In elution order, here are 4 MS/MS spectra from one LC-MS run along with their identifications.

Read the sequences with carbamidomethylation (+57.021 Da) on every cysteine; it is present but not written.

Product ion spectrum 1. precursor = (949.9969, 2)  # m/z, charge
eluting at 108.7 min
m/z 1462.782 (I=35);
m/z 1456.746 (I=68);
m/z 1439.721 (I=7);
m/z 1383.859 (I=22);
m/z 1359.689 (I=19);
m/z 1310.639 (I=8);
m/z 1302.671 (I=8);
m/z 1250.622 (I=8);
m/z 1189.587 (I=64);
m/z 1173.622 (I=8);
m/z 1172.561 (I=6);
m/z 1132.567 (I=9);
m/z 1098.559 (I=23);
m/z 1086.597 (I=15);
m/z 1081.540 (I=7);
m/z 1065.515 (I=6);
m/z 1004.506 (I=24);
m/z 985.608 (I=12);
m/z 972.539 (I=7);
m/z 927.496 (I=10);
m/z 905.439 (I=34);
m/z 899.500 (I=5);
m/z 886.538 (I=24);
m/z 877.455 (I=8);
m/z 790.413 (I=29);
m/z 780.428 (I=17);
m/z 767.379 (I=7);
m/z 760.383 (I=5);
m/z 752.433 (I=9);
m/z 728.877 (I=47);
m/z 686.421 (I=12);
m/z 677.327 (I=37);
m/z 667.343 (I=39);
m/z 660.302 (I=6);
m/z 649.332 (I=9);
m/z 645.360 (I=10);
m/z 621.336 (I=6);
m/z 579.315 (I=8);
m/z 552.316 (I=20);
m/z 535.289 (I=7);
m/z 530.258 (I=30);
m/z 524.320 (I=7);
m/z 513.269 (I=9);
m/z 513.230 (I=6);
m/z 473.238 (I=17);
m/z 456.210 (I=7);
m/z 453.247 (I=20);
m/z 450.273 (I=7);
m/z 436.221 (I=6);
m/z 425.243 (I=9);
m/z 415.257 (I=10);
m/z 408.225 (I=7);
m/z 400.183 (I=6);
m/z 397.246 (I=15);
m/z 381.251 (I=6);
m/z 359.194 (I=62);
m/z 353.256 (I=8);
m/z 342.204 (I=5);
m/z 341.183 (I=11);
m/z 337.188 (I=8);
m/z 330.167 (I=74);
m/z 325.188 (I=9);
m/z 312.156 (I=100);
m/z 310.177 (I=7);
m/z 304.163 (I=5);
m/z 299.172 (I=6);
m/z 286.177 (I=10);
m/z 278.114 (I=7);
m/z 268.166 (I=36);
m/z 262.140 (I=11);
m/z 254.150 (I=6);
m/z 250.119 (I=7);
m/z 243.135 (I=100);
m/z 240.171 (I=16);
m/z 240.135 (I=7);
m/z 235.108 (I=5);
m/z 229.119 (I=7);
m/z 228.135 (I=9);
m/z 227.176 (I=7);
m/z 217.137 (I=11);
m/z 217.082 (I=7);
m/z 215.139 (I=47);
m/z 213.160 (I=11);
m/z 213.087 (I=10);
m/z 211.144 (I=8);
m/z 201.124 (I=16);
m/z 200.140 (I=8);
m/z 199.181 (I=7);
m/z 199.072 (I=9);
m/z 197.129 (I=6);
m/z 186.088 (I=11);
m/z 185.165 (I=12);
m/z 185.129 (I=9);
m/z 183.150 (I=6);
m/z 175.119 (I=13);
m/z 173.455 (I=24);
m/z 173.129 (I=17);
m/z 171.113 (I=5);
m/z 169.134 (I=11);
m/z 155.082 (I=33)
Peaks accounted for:
y2 +DK: 262.140
y3 +P: 359.194
y4 +N: 473.238
y5 +G: 530.258
y6 +F: 677.327
y7 +I: 790.413
y8 +D: 905.439
y9 +V: 1004.506
y10 +Q: 1132.567
y11 +G: 1189.587
y12 +I: 1302.671
y13 +G: 1359.689
y14 +P: 1456.746
y14^2+: 728.877
b2 +LE: 243.135
b3 +S: 330.167
y3-H2O: 341.183
y4-NH3: 456.210
y5-NH3: 513.230
y6-NH3: 660.302
y11-NH3: 1172.561
y14-NH3: 1439.721
b3-H2O: 312.156
b4-H2O: 425.243
b6-H2O: 579.315
a2: 215.139
PG internal: 155.082
GI internal: 171.113
SL-CO internal: 173.129
LP-CO internal: 183.150
GQ internal: 186.088
ES-H2O internal: 199.072
QV-CO internal: 200.140
SL internal: 201.124
LP internal: 211.144
PD internal: 213.087
ES internal: 217.082
QV internal: 228.135
DI internal: 229.119
LPG internal: 268.166
IGQ internal: 299.172
PGIG internal: 325.188
LPGI internal: 381.251
GQVD internal: 400.183
PGIGQ internal: 453.247
PGIGQV internal: 552.316
Ranked matches: {"LESLPGIGQVDIFGNPDK": "99%"}
Calculated monoisotopic mass: 1897.9785 Da | Explained intensity: 65% | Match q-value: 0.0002 | Source protein: RND transporter, HAE1/HME family, permease protein (HMPREF0397_1742, D5REV7) | Order not fixed by the main ion series: L1-E2, D17-K18

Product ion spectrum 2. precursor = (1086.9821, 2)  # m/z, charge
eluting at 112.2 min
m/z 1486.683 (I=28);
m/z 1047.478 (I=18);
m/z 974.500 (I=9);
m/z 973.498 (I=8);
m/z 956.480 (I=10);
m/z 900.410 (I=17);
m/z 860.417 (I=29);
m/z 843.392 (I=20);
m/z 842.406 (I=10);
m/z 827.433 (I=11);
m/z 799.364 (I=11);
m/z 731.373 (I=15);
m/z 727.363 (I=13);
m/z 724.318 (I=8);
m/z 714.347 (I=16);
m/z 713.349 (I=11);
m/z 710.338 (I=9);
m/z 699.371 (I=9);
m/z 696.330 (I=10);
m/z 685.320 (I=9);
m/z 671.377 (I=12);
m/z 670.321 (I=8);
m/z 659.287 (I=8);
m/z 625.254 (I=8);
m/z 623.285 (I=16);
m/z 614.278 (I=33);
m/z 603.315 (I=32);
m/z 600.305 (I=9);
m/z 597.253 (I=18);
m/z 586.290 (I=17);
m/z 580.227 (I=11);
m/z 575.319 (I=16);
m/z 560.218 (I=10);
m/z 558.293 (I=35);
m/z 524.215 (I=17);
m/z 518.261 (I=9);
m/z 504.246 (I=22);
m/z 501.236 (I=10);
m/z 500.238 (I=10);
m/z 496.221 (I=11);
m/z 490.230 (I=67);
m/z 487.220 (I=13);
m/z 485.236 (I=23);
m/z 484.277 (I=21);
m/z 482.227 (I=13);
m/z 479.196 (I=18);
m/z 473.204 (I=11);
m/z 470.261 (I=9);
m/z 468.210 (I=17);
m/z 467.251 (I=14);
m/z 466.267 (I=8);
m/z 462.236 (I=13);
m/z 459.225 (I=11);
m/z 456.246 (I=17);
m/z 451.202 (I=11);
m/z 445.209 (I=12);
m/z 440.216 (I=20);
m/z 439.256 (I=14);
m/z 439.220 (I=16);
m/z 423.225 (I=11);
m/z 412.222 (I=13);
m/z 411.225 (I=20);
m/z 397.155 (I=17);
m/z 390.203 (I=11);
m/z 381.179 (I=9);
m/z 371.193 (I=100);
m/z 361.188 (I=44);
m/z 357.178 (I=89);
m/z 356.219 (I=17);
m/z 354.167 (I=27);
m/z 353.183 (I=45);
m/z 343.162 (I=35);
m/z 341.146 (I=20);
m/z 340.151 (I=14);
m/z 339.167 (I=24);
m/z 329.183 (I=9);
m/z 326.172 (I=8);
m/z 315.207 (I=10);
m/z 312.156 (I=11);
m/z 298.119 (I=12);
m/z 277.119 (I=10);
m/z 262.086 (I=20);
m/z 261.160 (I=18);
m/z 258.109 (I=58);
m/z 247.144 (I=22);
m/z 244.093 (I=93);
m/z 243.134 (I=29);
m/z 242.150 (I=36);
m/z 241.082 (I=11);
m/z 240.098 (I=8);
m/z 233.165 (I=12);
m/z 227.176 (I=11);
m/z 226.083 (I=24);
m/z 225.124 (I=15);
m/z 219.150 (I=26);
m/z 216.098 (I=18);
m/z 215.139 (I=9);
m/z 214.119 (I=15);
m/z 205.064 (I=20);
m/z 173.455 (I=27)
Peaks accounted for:
y3 +FEK: 423.225
y5 +FD: 685.320
y6 +N: 799.364
y7 +T: 900.410
y8 +F: 1047.478
y12: 1486.683
b2 +GM[Oxidation]: 205.064
b3 +G: 262.086
b5-CH4SO: 524.215
b6-CH4SO: 623.285
Ranked matches: {"GM[Oxidation]GYYVPENVFTNFDFEK": "90%"}
Calculated monoisotopic mass: 2171.9510 Da | Explained intensity: 9% | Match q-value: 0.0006 | Source protein: Beta-ketoacyl-[acyl-carrier-protein] synthase III (fabH, Q8RGX7) | Order not fixed by the main ion series: G1-M2, Y4-V6, P7-V10, F14-D15, F16-K18

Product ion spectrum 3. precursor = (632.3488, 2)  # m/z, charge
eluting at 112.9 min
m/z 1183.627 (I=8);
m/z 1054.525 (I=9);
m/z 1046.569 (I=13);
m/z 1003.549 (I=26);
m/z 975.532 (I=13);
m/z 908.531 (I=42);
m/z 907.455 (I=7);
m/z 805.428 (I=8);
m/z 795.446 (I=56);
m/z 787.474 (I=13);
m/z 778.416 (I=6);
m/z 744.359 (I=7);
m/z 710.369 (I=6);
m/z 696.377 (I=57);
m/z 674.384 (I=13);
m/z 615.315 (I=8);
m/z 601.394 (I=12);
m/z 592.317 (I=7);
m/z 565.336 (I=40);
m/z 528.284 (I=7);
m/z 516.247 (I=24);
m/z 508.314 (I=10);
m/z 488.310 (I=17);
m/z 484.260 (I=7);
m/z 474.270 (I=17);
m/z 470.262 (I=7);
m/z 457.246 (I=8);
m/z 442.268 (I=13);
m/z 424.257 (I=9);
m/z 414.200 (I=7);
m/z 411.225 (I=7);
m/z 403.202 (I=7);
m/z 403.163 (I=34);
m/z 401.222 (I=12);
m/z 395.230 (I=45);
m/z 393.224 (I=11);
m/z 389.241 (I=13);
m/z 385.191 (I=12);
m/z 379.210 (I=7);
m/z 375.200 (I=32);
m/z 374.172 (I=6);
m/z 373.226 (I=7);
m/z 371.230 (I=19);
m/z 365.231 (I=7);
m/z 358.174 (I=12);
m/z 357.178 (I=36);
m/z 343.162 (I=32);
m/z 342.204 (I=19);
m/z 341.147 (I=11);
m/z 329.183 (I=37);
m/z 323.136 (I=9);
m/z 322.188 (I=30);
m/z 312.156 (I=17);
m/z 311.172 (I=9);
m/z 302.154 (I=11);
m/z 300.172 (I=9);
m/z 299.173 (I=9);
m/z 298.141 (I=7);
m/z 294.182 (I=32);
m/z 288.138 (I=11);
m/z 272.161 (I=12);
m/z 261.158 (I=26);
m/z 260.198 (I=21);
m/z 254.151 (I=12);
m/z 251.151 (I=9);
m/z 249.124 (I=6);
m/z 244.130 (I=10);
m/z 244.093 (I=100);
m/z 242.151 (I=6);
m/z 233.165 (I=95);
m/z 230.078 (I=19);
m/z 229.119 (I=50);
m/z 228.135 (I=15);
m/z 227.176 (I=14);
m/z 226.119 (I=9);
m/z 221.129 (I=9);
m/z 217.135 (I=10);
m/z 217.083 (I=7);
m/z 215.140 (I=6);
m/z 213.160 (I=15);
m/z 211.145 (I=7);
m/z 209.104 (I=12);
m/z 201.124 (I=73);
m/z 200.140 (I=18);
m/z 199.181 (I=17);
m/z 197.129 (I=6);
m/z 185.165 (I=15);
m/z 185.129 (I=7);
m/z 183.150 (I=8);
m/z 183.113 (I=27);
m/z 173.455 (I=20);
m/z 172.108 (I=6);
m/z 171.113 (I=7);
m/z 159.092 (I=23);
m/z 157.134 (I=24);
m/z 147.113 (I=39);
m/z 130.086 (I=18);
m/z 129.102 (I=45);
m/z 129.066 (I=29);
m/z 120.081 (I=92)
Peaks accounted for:
y1 +K: 147.113
y2 +L: 260.198
y3 +E: 389.241
y4 +V: 488.310
y5 +L: 601.394
y6 +W: 787.474
y8 +SE: 1003.549
b2 +FI: 261.158
y1-H2O: 129.102
y1-NH3: 130.086
y3-H2O: 371.230
a2: 233.165
LVE internal: 342.204
SEW internal: 403.163
ISEW internal: 516.247
EWLV internal: 528.284
immonium F: 120.081
immonium W: 159.092
Ranked matches: {"FISEWLVELK": "90%"}
Calculated monoisotopic mass: 1262.6911 Da | Explained intensity: 28% | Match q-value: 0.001 | Source protein: ATPase AAA-type core domain-containing protein (HMPREF0397_1667, D5REN2) | Order not fixed by the main ion series: F1-I2, S3-E4
Probably mixed in: LDNLAALHAGLMSLVNNK/3 at m/z 632.01, with b2 229.119, b3 343.162, y3 375.200, y4 474.270, y6 674.384, y7 805.428, y9 975.532, y10 1046.569, y11 1183.627

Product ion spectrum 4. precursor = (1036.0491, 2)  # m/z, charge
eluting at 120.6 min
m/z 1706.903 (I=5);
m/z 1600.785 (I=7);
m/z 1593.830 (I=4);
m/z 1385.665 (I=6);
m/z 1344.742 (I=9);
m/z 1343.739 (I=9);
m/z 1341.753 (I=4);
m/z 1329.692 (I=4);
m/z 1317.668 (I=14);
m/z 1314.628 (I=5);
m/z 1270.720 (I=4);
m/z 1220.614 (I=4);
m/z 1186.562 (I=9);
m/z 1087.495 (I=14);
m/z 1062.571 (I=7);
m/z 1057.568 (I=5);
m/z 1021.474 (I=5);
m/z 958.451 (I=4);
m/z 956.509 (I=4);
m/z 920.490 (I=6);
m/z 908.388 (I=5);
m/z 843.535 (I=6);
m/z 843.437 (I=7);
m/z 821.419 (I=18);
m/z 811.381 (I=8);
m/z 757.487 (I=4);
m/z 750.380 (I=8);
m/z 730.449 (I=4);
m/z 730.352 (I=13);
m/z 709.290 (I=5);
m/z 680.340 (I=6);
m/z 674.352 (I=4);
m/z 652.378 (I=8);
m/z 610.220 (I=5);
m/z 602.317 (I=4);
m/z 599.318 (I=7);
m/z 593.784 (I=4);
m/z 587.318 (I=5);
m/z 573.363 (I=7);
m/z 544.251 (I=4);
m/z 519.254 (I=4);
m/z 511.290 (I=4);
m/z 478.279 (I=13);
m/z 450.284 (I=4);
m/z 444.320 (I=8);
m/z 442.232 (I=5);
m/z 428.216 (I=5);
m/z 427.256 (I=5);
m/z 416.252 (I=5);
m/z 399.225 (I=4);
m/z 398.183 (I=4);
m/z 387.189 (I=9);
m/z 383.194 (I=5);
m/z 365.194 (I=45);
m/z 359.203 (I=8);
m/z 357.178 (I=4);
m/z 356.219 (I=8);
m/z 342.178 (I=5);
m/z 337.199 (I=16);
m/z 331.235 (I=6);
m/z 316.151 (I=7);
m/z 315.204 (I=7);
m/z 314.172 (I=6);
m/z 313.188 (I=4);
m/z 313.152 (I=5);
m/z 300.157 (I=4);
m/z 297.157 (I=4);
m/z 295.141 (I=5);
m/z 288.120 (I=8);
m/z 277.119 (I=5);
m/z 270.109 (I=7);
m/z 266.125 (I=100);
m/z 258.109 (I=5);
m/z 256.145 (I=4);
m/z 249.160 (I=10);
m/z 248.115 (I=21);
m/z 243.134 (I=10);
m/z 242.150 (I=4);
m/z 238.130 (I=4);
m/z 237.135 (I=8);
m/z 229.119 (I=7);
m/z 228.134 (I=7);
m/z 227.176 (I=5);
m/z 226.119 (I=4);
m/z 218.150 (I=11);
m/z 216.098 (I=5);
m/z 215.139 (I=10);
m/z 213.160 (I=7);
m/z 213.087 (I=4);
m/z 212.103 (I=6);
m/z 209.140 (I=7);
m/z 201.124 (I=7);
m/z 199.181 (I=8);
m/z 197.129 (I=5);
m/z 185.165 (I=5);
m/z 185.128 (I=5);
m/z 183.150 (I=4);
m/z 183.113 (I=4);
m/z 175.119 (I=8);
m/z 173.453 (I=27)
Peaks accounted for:
y2 +AK: 218.150
y3 +I: 331.235
y4 +L: 444.320
y5 +E: 573.363
y7 +AI: 757.487
y14: 1593.830
y15 +I: 1706.903
b3 +GAH: 266.125
b4 +V: 365.194
b5 +I: 478.279
b7 +SD: 680.340
b8 +M: 811.381
b9 +F: 958.451
b10 +E: 1087.495
b10^2+: 544.251
b11 +V: 1186.562
b11^2+: 593.784
b12 +Q: 1314.628
b13 +A: 1385.665
y2-NH3: 201.124
b3-H2O: 248.115
a3: 238.130
a4: 337.199
a5: 450.284
QAI internal: 313.188
AIE internal: 314.172
ISD internal: 316.151
IEL internal: 356.219
EVQ internal: 357.178
AIEL internal: 427.256
EVQA internal: 428.216
QAIE internal: 442.232
Ranked matches: {"GAHVISDMFEVQAIELIAK": "99%"}
Calculated monoisotopic mass: 2070.0820 Da | Explained intensity: 45% | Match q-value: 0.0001 | Source protein: Alcohol dehydrogenase, iron-dependent (HMPREF0397_0443, D5RB58) | Order not fixed by the main ion series: G1-H3, S6-D7, A18-K19
Probably mixed in: ASEVVLEAGALDVLVADTPAK/2 at m/z 1034.56, with b3 288.120, y3 315.204, b4 387.189, y4 416.252, y6 602.317

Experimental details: The origin of the sample is Fusobacterium nucleatum subsp. nucleatum ATCC 23726. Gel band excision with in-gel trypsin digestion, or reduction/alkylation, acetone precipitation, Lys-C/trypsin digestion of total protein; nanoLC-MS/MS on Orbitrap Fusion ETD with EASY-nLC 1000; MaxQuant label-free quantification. Sample conditions: strain: ATCC 23726; material: cells; genome: NZ_CP028109.1. The proteins were cleaved with trypsin. Setup: Orbitrap Fusion, HCD.